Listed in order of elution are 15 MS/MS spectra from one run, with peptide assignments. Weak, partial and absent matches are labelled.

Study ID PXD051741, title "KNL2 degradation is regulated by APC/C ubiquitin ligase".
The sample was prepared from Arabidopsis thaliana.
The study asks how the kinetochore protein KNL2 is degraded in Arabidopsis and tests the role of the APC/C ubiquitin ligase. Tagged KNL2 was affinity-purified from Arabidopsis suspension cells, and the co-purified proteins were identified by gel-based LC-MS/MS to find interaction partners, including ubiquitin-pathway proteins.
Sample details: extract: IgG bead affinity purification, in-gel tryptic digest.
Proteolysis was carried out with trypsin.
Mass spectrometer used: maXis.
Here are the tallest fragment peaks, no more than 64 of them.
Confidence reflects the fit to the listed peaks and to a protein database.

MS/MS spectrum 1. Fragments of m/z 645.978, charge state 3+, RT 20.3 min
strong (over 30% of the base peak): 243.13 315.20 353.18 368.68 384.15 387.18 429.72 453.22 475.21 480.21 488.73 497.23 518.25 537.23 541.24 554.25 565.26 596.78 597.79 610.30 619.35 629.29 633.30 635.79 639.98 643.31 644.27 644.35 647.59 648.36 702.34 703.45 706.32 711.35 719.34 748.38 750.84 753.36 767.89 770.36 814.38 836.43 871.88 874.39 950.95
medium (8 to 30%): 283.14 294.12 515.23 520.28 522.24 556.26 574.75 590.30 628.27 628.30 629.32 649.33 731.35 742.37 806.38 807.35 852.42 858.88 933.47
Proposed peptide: ESGQLQVLSSHHQSGGER
Chance of being right: 0.90
Competing matches: n/a
Monoisotopic mass: 1934.9195 Da
Matched intensity: 29%
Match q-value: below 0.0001
Ions assigned:
mz,ion
384.15,b4-H2O
497.23,b5-H2O
541.24,y10²⁺
597.79,y11²⁺
633.30,y6
639.98,prec-H2O³⁺
643.31,b6
702.34,y13-H2O²⁺
711.35,y13²⁺
742.37,b7
767.89,y14²⁺
770.36,y7

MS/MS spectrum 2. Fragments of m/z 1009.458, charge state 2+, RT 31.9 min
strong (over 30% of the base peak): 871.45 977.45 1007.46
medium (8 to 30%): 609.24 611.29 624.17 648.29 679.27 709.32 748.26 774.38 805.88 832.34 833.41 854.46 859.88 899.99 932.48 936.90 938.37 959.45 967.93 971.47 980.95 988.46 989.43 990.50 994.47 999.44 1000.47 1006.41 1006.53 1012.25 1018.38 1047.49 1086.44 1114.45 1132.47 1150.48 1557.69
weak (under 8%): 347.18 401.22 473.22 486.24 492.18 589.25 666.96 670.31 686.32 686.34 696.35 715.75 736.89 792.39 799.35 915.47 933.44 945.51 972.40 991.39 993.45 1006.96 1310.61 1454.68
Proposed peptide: WLTASHHVDFDTM(+15.99)AGADK
Chance of being right: 0.90
Competing matches: n/a
Monoisotopic mass: 2016.9000 Da
Matched intensity: 21%
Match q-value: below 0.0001
Ions assigned:
mz,ion
401.22,b3
696.35,b6
709.32,y7
833.41,b7
859.88,y16²⁺
932.48,b8
977.45,prec-CH4SO²⁺
1000.47,prec-H2O²⁺
1047.49,b9
1086.44,y10
1557.69,b13

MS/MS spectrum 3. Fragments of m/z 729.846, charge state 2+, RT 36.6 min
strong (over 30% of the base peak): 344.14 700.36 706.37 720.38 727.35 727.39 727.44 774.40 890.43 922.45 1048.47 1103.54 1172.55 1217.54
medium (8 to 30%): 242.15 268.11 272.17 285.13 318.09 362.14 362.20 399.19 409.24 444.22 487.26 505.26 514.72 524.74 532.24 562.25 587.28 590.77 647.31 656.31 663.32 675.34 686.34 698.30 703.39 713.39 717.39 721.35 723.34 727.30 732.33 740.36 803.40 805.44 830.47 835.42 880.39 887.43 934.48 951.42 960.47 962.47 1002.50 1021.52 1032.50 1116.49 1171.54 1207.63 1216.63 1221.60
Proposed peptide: IQTDGGFSFGSSQK
Chance of being right: 0.90
Competing matches: n/a
Monoisotopic mass: 1457.6787 Da
Matched intensity: 11%
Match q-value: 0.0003
Ions assigned:
mz,ion
242.15,b2
362.20,y3
444.22,y8²⁺
740.36,y7
887.43,y8
1116.49,y11
1217.54,y12

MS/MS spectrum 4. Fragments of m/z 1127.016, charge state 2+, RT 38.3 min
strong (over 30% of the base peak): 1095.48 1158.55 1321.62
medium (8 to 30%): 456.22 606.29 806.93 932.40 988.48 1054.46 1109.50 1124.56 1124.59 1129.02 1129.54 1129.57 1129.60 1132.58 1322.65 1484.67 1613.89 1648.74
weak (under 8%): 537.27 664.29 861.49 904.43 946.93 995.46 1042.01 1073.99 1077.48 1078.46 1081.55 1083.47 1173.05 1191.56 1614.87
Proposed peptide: YTGGQVYYYPGFQSSVHGDK
Chance of being right: 0.90
Competing matches: n/a
Monoisotopic mass: 2252.0174 Da
Matched intensity: 48%
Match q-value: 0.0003
Ions assigned:
mz,ion
456.22,y4
537.27,y5-H2O
606.29,b6
932.40,b8
1077.48,b9-H2O
1078.46,b9-NH3
1095.48,b9
1158.55,y11
1321.62,y12
1484.67,y13

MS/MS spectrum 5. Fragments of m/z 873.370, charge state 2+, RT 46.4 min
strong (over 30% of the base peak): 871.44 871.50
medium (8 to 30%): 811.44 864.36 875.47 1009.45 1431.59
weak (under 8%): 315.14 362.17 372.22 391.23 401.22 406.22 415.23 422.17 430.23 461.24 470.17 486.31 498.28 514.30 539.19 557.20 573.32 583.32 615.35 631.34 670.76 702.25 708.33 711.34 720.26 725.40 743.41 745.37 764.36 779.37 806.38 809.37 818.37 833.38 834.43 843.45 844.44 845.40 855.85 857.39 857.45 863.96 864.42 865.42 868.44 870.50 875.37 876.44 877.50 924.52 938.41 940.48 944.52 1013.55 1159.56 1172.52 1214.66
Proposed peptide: QWGDSYAETSDDLMK
Chance of being right: 0.99
Competing matches: n/a
Monoisotopic mass: 1744.7250 Da
Matched intensity: 16%
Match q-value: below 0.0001
Ions assigned:
mz,ion
315.14,b2
391.23,y3
470.17,b4-NH3
557.20,b5-NH3
708.33,y6
720.26,b6-NH3
809.37,y7
864.36,prec-H2O²⁺
938.41,y8
1009.45,y9
1172.52,y10
1431.59,y13

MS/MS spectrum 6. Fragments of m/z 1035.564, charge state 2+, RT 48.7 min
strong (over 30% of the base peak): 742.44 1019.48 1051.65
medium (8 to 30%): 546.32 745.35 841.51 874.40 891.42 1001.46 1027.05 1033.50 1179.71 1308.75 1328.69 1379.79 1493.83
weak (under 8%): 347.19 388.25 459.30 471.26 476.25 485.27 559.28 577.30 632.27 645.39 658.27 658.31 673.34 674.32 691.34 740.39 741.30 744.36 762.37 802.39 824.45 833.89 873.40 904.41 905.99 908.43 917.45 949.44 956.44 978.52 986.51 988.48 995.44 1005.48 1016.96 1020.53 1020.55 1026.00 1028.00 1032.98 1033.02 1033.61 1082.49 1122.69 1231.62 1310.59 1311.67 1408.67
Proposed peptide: FITNTNAEGAPIVPVSAQLK
Chance of being right: 0.99
Competing matches: n/a
Monoisotopic mass: 2069.1157 Da
Matched intensity: 75%
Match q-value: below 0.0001
Ions assigned:
mz,ion
388.25,y3
459.30,y4
476.25,b4
546.32,y5
559.28,b5-H2O
577.30,b5
645.39,y6
673.34,b6-H2O
674.32,b6-NH3
691.34,b6
742.44,y7
744.36,b7-H2O
745.35,b7-NH3
762.37,b7
841.51,y8
873.40,b8-H2O
874.40,b8-NH3
891.42,b8
1001.46,b10-H2O
1019.48,b10
1027.05,prec-NH3²⁺
1051.65,y10
1122.69,y11
1179.71,y12
1308.75,y13
1311.67,b13-NH3
1328.69,b13
1379.79,y14
1493.83,y15
Likely interfering peptide: LAASAASSVEVSSDPFAMEAK [z=2] - b6 485.27, b11 986.51, y9 995.44, y10 1082.49, y12 1310.59

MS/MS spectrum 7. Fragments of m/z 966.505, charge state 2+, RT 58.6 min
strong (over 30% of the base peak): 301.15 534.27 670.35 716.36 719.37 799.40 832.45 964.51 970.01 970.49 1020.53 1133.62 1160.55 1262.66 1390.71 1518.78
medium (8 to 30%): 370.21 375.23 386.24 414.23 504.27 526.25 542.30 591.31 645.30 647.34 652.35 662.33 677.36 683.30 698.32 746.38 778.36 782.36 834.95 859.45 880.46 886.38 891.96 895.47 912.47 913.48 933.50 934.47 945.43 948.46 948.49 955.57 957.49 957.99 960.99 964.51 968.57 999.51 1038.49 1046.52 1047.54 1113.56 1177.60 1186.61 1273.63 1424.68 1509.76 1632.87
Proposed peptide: TAQIQQELSTLQSELSR
Chance of being right: 0.99
Competing matches: n/a
Monoisotopic mass: 1930.9960 Da
Matched intensity: 51%
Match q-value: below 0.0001
Ions assigned:
mz,ion
301.15,b3
370.21,int. QIQ
375.23,y3
386.24,a4
414.23,b4
504.27,y4
542.30,b5
591.31,y5
652.35,b6-H2O
670.35,b6
719.37,y6
782.36,b7-NH3
799.40,b7
832.45,y7
880.46,y15²⁺
895.47,b8-NH3
912.47,b8
933.50,y8
957.49,prec-H2O²⁺
957.99,prec-NH3²⁺
999.51,b9
1020.53,y9
1133.62,y10
1262.66,y11
1390.71,y12
1518.78,y13

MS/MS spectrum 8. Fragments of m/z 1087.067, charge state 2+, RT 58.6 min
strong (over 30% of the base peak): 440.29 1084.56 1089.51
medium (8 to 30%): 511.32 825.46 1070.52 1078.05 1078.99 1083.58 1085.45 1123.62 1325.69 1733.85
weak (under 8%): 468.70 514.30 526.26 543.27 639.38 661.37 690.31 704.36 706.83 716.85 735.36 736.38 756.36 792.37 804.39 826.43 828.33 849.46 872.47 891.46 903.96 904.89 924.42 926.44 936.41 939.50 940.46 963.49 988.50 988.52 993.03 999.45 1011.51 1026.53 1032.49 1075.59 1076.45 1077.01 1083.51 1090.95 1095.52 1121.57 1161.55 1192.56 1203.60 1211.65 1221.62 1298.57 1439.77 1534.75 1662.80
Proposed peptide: TAATNYLLDSGIQWGAAPPVK
Chance of being right: 0.90
Competing matches: n/a
Monoisotopic mass: 2172.1215 Da
Matched intensity: 49%
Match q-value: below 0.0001
Ions assigned:
mz,ion
440.29,y4
511.32,y5
639.38,y7
735.36,b7
825.46,y8
849.46,y16-NH3²⁺
963.49,b9
1032.49,b10-H2O
1078.05,prec-H2O²⁺
1089.51,b11-H2O
1123.62,y11
1203.60,b12-NH3
1325.69,y13
1534.75,b14
1662.80,b16
1733.85,b17

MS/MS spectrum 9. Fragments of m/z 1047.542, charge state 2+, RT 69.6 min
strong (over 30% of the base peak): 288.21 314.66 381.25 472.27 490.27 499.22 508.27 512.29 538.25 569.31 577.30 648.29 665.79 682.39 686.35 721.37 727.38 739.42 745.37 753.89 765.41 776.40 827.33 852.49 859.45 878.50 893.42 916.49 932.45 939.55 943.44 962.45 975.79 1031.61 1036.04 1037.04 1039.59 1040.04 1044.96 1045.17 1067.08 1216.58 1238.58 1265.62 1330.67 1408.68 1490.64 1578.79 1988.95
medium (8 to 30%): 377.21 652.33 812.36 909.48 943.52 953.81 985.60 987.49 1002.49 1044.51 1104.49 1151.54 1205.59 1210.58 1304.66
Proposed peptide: FDLIYLILDKPDEQTDR
Chance of being right: 0.90
Competing matches: n/a
Monoisotopic mass: 2093.0681 Da
Matched intensity: 11%
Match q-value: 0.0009
Ions assigned:
mz,ion
648.29,y5
652.33,b5
765.41,b6
878.50,b7
916.49,y15²⁺
1216.58,y10

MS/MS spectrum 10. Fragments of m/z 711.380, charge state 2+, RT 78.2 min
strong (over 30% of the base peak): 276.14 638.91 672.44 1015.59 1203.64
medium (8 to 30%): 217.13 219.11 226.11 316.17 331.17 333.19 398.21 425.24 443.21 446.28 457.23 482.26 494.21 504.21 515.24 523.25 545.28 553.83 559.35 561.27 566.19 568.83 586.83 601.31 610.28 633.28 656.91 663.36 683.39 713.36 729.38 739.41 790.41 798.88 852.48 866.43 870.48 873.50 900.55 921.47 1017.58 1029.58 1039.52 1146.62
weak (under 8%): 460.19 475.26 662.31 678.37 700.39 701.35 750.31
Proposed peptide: AFGMDDILLLWK
Chance of being right: 0.99
Competing matches: n/a
Monoisotopic mass: 1420.7425 Da
Matched intensity: 34%
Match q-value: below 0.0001
Ions assigned:
mz,ion
219.11,b2
276.14,b3
316.17,y2-NH3
333.19,y2
446.28,y3
672.44,y5
750.31,b7
900.55,y7
1015.59,y8
1146.62,y9
1203.64,y10

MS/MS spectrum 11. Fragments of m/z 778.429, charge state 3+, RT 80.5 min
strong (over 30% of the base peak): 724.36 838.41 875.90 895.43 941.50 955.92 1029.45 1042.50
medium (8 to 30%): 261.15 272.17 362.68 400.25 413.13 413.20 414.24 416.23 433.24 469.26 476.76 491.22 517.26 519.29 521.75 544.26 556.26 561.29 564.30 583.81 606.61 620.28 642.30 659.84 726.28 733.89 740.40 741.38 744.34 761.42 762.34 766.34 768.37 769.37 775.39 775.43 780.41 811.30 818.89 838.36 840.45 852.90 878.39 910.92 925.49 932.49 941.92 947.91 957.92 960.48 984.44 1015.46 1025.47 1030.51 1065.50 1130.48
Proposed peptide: NVQVQQQVIEIITYISSTAAK
Chance of being right: 0.60
Competing matches: n/a
Ions assigned:
mz,ion
519.29,y10-NH3²⁺
564.30,y6
840.45,y8
941.50,y9

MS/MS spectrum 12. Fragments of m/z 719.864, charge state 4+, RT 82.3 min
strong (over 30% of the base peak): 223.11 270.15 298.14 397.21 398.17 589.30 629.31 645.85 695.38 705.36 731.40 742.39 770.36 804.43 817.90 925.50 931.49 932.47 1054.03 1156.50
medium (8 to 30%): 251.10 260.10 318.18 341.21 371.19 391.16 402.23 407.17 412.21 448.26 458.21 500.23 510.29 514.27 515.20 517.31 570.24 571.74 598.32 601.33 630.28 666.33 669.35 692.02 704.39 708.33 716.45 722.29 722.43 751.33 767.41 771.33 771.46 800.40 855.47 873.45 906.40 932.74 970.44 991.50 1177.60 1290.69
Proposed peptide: SYFMQIEQEIFAVLTDTFHKPGFK
Chance of being right: 0.90
Competing matches: n/a
Monoisotopic mass: 2875.4255 Da
Matched intensity: 43%
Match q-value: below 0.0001
Ions assigned:
mz,ion
223.11,a2
251.10,b2
318.18,int. FAV
371.19,int. QIE
398.17,b3
448.26,y4
500.23,int. IEQE
514.27,int. TFHK
570.24,int. YFMQ
589.30,y10²⁺
645.85,y11²⁺
695.38,y12²⁺
770.36,b6
804.43,y14²⁺
925.50,y16²⁺
1054.03,y18²⁺
1156.50,b9
1177.60,y10
1290.69,y11

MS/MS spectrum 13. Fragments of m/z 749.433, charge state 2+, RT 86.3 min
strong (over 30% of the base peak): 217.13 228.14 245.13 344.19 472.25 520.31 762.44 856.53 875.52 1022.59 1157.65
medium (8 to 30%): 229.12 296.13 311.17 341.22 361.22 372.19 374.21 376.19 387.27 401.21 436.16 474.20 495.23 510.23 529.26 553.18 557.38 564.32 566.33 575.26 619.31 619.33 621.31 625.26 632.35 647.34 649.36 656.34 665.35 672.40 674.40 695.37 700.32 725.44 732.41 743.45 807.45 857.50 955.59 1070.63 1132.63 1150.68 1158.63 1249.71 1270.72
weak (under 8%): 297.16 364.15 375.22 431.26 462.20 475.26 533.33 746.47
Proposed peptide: LNISDVIADILVGR
Chance of being right: 0.99
Competing matches: n/a
Monoisotopic mass: 1496.8562 Da
Matched intensity: 22%
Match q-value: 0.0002
Ions assigned:
mz,ion
228.14,b2
341.22,b3
557.38,y5
672.40,y6
725.44,y7-H2O
743.45,y7
856.53,y8
955.59,y9
1070.63,y10
1157.65,y11
1249.71,b12-NH3
1270.72,y12

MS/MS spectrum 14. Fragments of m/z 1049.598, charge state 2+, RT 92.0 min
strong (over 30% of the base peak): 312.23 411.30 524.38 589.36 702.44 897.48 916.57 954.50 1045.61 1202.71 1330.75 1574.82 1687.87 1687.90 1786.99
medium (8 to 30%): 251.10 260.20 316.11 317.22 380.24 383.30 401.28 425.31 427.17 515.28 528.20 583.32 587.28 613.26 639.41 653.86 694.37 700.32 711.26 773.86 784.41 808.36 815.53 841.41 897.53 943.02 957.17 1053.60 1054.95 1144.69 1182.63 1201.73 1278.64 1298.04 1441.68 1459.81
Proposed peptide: VVLVIDEEGVETLLSELLK
Chance of being right: 0.99
Competing matches: n/a
Monoisotopic mass: 2097.1821 Da
Matched intensity: 60%
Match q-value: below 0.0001
Ions assigned:
mz,ion
260.20,y2
312.23,b3
316.11,int. EEG
383.30,a4
411.30,b4
524.38,b5
589.36,y5
639.41,b6
702.44,y6
815.53,y7
897.48,b8
916.57,y8
954.50,b9
1045.61,y9
1053.60,b10
1144.69,y10
1182.63,b11
1330.75,y12
1459.81,y13
1574.82,y14
1687.90,y15
1786.99,y16

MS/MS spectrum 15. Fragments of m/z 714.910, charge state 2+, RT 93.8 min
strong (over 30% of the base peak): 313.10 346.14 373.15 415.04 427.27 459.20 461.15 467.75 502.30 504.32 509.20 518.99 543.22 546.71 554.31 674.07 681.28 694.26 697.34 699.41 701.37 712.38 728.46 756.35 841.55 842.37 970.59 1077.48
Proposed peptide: DIMVELIIDVLR
Chance of being right: 0.90
Competing matches: n/a
Monoisotopic mass: 1427.8058 Da
Matched intensity: 20%
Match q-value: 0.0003
Ions assigned:
mz,ion
502.30,y4
728.46,y6
841.55,y7
970.59,y8